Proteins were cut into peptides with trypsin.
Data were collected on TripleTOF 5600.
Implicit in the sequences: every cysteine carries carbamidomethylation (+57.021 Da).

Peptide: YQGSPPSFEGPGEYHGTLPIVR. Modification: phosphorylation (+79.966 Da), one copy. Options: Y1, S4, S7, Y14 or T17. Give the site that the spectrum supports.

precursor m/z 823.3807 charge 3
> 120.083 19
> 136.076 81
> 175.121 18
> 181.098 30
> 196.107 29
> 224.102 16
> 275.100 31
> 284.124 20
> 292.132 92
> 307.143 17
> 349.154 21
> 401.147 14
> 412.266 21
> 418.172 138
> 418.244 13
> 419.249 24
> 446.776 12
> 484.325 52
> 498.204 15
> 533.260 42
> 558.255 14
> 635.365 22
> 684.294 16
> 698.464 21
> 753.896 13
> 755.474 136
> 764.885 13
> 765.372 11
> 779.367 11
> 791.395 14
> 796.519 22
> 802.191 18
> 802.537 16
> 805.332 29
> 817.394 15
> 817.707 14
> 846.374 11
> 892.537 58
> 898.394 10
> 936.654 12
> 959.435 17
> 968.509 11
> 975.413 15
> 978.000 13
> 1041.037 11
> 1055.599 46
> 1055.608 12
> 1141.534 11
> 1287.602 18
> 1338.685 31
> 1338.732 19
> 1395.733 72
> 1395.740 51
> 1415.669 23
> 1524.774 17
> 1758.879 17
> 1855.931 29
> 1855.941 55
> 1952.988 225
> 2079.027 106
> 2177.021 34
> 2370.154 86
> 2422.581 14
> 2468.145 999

There is a fit between b2 at 292.132, b3 at 349.154 and y20 at 2177.021 and S4, and none between b2 at 292.132, b3 at 349.154 and y20 at 2177.021 and Y1. A fit to y16 at 1758.879, y17 at 1855.931 and y18 at 1952.988 is obtained with S4 and not with S7. The ion evidence from y9 at 1055.599, y13 at 1395.740 and y18 at 1952.988 matches a modified S4 and not a modification on Y14. The residue carrying it is S4: YQGS(+79.97)PPSFEGPGEYHGTLPIVR.

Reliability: firm, 99%
Interpreted peaks: 175.121 [y1], 484.325 [y4], 698.464 [y6], 755.474 [y7], 892.537 [y8], 446.776 [y8(2+)], 1055.599 [y9], 1338.732 [y12], 1395.740 [y13], 1524.774 [y14], 1758.879 [y16], 1855.931 [y17], 1952.988 [y18], 2177.021 [y20], 292.132 [b2], 349.154 [b3], 753.896 [y14-H2O(2+)], 2079.027 [y20-H3PO4], 275.100 [b2-NH3], 418.172 [b4-H3PO4], 846.374 [b8-H3PO4], 975.413 [b9-H3PO4], 817.707 [precursor-NH3(3+)], 2468.145 [precursor], 284.124 [int EGP], 558.255 [int PPSFE], 120.083 [immonium F], 136.076 [immonium Y]